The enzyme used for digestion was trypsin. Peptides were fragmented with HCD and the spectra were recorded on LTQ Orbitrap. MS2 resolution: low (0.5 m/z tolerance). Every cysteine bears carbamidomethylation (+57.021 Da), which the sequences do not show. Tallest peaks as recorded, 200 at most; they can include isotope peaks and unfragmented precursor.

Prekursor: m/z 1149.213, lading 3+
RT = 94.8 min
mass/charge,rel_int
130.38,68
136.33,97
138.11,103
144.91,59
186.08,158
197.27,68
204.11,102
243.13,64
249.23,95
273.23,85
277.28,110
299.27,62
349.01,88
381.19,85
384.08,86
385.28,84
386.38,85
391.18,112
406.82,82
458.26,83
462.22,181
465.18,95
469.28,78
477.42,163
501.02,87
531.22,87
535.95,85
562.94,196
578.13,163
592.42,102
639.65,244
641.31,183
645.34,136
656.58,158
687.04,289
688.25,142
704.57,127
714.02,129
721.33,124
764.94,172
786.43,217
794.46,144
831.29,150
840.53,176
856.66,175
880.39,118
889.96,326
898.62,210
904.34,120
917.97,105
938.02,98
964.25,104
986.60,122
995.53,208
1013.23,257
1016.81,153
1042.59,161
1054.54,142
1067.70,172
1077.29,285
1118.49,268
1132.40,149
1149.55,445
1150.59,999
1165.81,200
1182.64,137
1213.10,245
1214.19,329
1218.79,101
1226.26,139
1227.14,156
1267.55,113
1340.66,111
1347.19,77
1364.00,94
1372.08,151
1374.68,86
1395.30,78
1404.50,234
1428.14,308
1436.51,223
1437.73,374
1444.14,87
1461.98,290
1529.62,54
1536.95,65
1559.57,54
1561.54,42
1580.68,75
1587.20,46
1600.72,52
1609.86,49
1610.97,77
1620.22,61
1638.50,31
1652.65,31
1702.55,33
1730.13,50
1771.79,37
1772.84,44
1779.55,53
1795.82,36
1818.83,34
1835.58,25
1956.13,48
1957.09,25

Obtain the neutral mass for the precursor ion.
3444.617 Da, which is the difference m/z − 1.00728 multiplied by 3.

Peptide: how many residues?
The peptide has 30 residues.

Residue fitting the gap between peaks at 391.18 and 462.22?
Gap of 71.04 observed, consistent with residue mass 71.04 for alanine (A).

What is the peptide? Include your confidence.
1. YINAIEGM[Oxidation]NPNEEEHETYLDINPTTGVPIR [0.99]

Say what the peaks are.
y25^2 = 1436.51, y26^3 = 995.53, b4 = 462.22, y8 = 840.53, y10 = 1067.70, y18^2 = 1042.59, y24^2 = 1372.08, b19^2 = 1132.40, y11 = 1182.64, b6 = 704.57, b3 = 391.18, b2 = 277.28, a2 = 249.23, b25-H2O^2 = 1444.14, y2^2 = 144.91